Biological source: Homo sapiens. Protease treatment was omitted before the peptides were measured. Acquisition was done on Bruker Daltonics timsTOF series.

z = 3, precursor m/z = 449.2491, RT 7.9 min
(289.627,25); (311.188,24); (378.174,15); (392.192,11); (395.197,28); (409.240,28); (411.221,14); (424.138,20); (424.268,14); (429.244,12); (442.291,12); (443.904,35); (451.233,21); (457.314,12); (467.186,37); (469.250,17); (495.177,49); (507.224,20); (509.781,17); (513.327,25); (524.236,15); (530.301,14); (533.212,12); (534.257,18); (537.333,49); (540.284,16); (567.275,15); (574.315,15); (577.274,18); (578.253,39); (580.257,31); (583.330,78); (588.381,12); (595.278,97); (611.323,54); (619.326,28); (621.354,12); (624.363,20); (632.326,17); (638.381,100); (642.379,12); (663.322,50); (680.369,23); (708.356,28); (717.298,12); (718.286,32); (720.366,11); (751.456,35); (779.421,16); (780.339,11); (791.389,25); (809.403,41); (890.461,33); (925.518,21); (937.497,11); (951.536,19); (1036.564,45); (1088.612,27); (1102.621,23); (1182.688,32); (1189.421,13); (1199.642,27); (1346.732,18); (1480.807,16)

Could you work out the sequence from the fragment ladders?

The precursor appears at m/z 449.2491 with charge 3+; its neutral mass is 1344.725 Da.

The y series is read from the C-terminus and starts from water plus a proton (19.018):
y ion 409.240: +390.222 = a gap (residues unknown)
y ion 537.333: +128.093 = K
y ion 638.381: +101.048 = T
y ion 751.456: +113.075 = L/I
y ion 951.536: +200.080 = possibly A + E, or C + P
y ion 1088.612: +137.076 = H
Final y -> MH+: 257.12 = possibly A + W, or E + K, or E + Q

b series read N-terminus first; origin at a proton (1.007):
b ion 395.197: +394.190 = a gap (residues unknown)
b ion 524.236: +129.039 = E
b ion 595.278: +71.042 = A
b ion 708.356: +113.078 = L/I
b ion 809.403: +101.047 = T
b ion 937.497: +128.094 = K
b ion 1036.564: +99.067 = V
(MH+ - H2O) less the final b ion: 291.16 = possibly K + Y

These steps get as far as <257.12>HEALTKV<291.16>, leaving the gaps open. Leu and Ile weigh the same, so both are written L.

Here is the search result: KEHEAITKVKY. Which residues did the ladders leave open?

KE weighs 257.138, for the gap of 257.12.
KY weighs 291.158, for the gap of 291.16.
Total: 1344.740 Da calculated, 1344.725 Da from the precursor.

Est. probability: 99%
Peak labels: 289.627 -> b5-NH3 2+; 378.174 -> b3-NH3; 395.197 -> b3; 409.240 -> y3; 442.291 -> internal ITKV; 457.314 -> internal TKVK; 467.186 -> internal EHEA; 469.250 -> b8 2+; 509.781 -> b9-H2O 2+; 524.236 -> b4; 537.333 -> y4; 567.275 -> a5; 574.315 -> b10-NH3 2+; 577.274 -> b5-H2O; 578.253 -> b5-NH3; 595.278 -> b5; 621.354 -> y5-NH3; 638.381 -> y5; 680.369 -> a6; 708.356 -> b6; 751.456 -> y6; 791.389 -> b7-H2O; 809.403 -> b7; 937.497 -> b8; 951.536 -> y8; 1036.564 -> b9; 1088.612 -> y9; 1199.642 -> y10-H2O